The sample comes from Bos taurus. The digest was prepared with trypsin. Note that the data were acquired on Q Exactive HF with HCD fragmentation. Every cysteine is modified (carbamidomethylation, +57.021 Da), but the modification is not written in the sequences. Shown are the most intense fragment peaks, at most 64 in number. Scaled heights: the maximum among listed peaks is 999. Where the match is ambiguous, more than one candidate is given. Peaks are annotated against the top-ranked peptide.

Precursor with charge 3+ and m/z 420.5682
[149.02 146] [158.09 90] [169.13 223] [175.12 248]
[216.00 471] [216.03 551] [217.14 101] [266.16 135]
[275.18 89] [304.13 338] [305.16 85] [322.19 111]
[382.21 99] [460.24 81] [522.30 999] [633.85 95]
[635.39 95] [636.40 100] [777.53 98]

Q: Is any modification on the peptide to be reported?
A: The answer is no.

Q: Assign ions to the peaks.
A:
175.12	y1 +R
322.19	y2 +F
522.30	y4 +SL
635.39	y5 +I
266.16	b2 +HK
158.09	y1-17
305.16	y2-17
460.24	b4-18

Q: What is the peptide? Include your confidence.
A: HKPDFISLFR
Match confidence: 99%
Competing matches: n/a

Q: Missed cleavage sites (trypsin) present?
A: Zero.